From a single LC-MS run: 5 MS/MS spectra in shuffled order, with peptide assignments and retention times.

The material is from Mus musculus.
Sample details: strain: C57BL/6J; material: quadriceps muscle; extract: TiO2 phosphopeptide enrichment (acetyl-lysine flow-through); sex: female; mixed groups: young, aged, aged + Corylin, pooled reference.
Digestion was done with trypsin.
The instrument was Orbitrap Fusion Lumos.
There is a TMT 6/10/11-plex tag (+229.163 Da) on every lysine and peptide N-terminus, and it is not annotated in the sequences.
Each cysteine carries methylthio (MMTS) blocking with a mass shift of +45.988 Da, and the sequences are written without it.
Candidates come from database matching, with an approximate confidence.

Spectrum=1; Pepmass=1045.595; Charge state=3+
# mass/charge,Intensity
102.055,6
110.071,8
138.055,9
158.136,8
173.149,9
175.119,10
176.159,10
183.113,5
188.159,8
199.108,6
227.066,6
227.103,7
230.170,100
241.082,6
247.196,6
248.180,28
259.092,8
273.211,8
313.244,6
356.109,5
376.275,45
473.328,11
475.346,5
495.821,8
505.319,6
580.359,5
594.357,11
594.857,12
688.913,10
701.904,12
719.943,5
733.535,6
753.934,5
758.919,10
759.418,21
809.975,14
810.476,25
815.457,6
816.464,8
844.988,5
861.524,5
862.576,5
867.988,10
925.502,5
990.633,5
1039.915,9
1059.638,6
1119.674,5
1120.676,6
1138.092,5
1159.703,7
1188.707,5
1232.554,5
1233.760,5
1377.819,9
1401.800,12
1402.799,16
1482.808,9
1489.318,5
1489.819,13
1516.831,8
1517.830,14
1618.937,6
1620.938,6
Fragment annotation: 376.28 = y1 +K; 733.54 = y2 +K; 862.58 = y3 +E; 990.63 = y4 +Q; 495.82 = y4^2+; 1119.67 = y5 +E; 688.91 = y8^2+ +GSL; 1618.94 = y10 +LE; 809.98 = y10^2+; 1059.64 = b5; 594.36 = b6^2+ +Q; 1401.80 = b8 +VD; 1516.83 = b9 +D; 758.92 = b9^2+; 815.46 = b10^2+ +L; 1039.92 = precursor-17^3+; 102.06 = immonium E; 230.17 = tag ion; 594.86 = b6^2+ M+1; 810.48 = y10^2+ M+1; 1120.68 = y5 M+1; 1402.80 = b8 M+1; 1517.83 = b9 M+1
Suggested sequence: TKLEQ(deam)QVDDLEGSLEQEKK [85%] / TKLEQQ(deam)VDDLEGSLEQEKK [10%]
Localization is not certain.
Eluted at 57.6 min

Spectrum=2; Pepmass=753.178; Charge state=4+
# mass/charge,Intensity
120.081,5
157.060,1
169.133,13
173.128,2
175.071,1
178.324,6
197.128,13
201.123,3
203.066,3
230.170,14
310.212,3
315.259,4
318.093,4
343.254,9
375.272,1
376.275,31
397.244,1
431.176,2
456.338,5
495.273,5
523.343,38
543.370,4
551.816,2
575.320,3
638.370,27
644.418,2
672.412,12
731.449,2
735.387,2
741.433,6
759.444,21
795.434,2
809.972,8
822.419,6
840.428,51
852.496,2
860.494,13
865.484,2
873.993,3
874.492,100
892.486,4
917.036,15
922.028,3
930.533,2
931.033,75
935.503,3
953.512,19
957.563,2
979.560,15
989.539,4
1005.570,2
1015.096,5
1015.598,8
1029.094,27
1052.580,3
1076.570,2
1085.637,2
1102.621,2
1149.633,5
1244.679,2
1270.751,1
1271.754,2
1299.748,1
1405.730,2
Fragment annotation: 376.28 = y1 +K; 523.34 = y2 +F; 638.37 = y3 +D; 840.43 = y5 +SD; 953.51 = y6 +I; 1052.58 = y7 +V; 1149.63 = y8 +P; 575.32 = y8^2+; 343.25 = b1 +I; 456.34 = b2 +L; 543.37 = b3 +S; 672.41 = b4 +E; 759.44 = b5 +S; 809.97 = b13^2+; 874.49 = b14^2+ +Q(deam); 931.03 = b15^2+ +L; 979.56 = b16^2+ +P; 1029.09 = b17^2+ +V; 1085.64 = b18^2+ +I; 735.39 = y4-18; 822.42 = y5-18; 935.50 = y6-18; 741.43 = b5-18; 865.48 = b14-18^2+; 922.03 = b15-18^2+; 315.26 = a1; 644.42 = a4; 731.45 = a5; 169.13 = internal PV-28; 173.13 = internal LS-28; 175.07 = internal SD-28; 197.13 = internal PV; 201.12 = internal LS; 203.07 = internal SD; 310.21 = internal LPV; 318.09 = internal SDD; 397.24 = internal PVIS; 431.18 = internal ISDD; 120.08 = immonium F; 230.17 = tag ion
Suggested sequence: ILSESPPPARLDIQ(deam)LPVISDDFK [95%]
Eluted at 78.6 min

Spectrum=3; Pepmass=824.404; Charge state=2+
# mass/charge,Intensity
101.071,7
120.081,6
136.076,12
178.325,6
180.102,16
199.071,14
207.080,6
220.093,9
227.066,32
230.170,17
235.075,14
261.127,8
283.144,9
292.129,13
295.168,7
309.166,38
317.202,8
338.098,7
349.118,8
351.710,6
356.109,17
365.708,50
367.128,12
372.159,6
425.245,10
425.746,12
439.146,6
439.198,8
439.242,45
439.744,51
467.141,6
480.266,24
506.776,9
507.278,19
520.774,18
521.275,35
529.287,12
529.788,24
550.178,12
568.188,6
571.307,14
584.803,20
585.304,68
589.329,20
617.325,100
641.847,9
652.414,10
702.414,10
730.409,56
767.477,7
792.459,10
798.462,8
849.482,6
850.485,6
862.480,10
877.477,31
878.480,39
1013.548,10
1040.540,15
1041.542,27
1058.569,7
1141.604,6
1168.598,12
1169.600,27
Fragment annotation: 220.09 = y2 +SN; 367.13 = y3 +M(ox); 317.20 = b1 +S; 480.27 = b2 +Y; 617.33 = b3 +H; 730.41 = b4 +I; 877.48 = b5 +F; 439.24 = b5^2+; 1040.54 = b6 +Y; 520.77 = b6^2+; 1168.60 = b7 +Q; 584.80 = b7^2+; 349.12 = y3-18; 589.33 = a3; 702.41 = a4; 849.48 = a5; 439.20 = internal FYQ; 101.07 = immonium Q; 120.08 = immonium F; 136.08 = immonium Y; 230.17 = tag ion; 439.74 = b5^2+ M+1; 850.49 = a5 M+1
Suggested sequence: SYHIFYQIM(ox)SN [99%]
Eluted at 57.6 min

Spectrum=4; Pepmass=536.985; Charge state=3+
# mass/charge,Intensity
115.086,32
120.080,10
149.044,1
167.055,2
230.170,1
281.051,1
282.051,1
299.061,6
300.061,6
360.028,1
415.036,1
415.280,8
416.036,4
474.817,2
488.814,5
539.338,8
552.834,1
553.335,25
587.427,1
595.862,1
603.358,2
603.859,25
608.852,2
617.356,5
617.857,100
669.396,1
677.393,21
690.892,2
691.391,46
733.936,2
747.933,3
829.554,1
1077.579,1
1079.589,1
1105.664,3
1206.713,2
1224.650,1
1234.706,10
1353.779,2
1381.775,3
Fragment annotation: 587.43 = b1 +K; 829.55 = b3 +IE; 415.28 = b3^2+; 488.81 = b4^2+ +F; 1105.66 = b5 +E; 553.34 = b5^2+; 690.89 = b7^2+ +QF; 608.85 = b6-17^2+; 120.08 = immonium F; 230.17 = tag ion
Suggested sequence: KIEFEQFLP [99%]
Eluted at 72.9 min

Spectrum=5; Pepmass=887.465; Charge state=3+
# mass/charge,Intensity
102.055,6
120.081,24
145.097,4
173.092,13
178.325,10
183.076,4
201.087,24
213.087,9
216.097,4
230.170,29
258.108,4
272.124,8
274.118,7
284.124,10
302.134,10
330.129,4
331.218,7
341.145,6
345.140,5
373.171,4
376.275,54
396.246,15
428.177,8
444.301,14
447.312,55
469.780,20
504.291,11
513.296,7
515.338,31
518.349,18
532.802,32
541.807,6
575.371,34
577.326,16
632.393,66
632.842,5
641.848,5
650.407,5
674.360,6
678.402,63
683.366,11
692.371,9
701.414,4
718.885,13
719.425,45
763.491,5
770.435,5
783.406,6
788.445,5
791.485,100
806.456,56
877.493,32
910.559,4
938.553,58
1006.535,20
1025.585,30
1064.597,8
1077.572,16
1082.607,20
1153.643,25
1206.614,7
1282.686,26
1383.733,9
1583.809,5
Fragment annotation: 376.28 = y1 +K; 447.31 = y2 +A; 518.35 = y3 +A; 575.37 = y4 +G; 632.39 = y5 +G; 719.43 = y6 +S; 806.46 = y7 +S; 877.49 = y8 +A; 1006.54 = y9 +E; 1077.57 = y10 +A; 1206.61 = y11 +E; 331.22 = b1 +T; 444.30 = b2 +L; 515.34 = b3 +A; 678.40 = b4 +Y; 791.49 = b5 +L; 938.55 = b6 +F; 1025.59 = b7 +S; 1082.61 = b8 +G; 1153.64 = b9 +A; 1282.69 = b10 +Q(deam); 1383.73 = b11 +T; 1583.81 = b13 +AE; 701.41 = y6-18; 788.45 = y7-18; 1064.60 = b8-18; 650.41 = a4; 763.49 = a5; 910.56 = a6; 145.10 = internal TA-28; 173.09 = internal TA; 201.09 = internal AQ(deam); 216.10 = internal SGA; 258.11 = internal GAQ(deam); 272.12 = internal AEA; 284.12 = internal AQ(deam)T-18; 302.13 = internal AQ(deam)T; 330.13 = internal EAE; 345.14 = internal SGAQ(deam); 373.17 = internal AQ(deam)TA; 102.06 = immonium E; 120.08 = immonium F; 230.17 = tag ion
Suggested sequence: TLAYLFSGAQ(deam)TAEAEASSGGAAK [99%]
Eluted at 77.6 min